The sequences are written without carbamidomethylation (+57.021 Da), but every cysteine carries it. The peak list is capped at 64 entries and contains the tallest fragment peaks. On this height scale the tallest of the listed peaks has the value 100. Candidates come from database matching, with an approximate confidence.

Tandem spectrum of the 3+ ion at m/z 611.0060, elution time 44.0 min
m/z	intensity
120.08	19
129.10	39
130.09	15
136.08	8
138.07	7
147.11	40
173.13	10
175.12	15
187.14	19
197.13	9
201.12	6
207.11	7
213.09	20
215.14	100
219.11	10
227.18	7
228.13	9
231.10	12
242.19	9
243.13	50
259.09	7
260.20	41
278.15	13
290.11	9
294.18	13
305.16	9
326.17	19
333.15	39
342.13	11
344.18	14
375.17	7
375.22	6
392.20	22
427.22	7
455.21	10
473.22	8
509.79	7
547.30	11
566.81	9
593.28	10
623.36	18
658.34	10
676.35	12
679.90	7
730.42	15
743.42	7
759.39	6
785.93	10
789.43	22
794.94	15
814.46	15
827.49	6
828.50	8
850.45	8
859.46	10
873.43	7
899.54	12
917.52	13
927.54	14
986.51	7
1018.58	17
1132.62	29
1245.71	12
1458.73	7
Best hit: LEETLLNTKLETADLK
Probability correct: 99%
Modified residues: none | Formula: C80H139N19O29 | Calculated monoisotopic mass: 1829.9986 Da | Intensity explained: 63% | Bond coverage: 14 of 15 | Species: Homo sapiens | Precursor neutral mass: 1829.996 Da | Order taken from the database: T12-A13
Peaks accounted for: y(1) +K 147.11; y(2) +L 260.20; y(3) +D 375.22; y(5) +TA 547.30; y(6) +E 676.35; y(7) +L 789.43; y(8) +K 917.52; y(9) +T 1018.58; y(9)++ 509.79; y(10) +N 1132.62; y(10)++ 566.81; y(11) +L 1245.71; y(11)++ 623.36; y(12)++ +L 679.90; y(13)++ +T 730.42; y(14)++ +E 794.94; y(15)++ +E 859.46; b(2) +LE 243.13; b(4) +ET 473.22; y(1)-H2O 129.10; y(1)-NH3 130.09; y(2)-H2O 242.19; y(6)-H2O 658.34; y(14)-H2O++ 785.93; y(15)-H2O++ 850.45; b(4)-H2O 455.21; a(2) 215.14; a(3) 344.18; int. ET-H2O 213.09; int. LL 227.18; int. LN 228.13; int. ET 231.10; int. EE 259.09

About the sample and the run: The sample is from Homo sapiens. Experimental condition: clinical group: histologically normal; time: fetal; material: testis; extract: basic reversed-phase peptide fractionation; method: basic reversed-phase fractionation, LTQ Orbitrap Elite; fraction: 04. MS2 fragmentation method: HCD.